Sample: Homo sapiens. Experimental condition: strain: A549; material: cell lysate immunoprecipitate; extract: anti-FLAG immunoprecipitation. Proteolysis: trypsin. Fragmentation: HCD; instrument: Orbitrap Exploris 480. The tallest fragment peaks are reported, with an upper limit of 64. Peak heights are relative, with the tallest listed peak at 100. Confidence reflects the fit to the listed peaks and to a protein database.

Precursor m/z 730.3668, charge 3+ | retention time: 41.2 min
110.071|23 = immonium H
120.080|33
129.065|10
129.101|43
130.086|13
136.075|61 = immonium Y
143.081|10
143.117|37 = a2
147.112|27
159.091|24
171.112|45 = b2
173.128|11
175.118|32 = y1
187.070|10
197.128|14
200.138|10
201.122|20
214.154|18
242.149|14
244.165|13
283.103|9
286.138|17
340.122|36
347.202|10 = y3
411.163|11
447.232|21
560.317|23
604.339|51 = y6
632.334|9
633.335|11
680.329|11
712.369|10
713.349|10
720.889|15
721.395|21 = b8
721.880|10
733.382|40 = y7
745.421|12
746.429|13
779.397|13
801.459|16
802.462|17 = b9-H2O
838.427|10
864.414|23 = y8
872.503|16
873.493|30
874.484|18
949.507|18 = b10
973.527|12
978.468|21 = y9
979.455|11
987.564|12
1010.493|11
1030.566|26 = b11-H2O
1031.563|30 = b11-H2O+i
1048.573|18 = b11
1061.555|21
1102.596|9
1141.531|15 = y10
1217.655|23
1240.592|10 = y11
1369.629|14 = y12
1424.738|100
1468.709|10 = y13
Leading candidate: VAVSVAGHVEVYNMEGSLATR
Confidence: 99%
Runners-up: none in contention
PTMs: none
Formula: C94H153N27O31S
Precursor mass error: -7.3 ppm
Taxon: Homo sapiens
Measured neutral mass: 2188.079 Da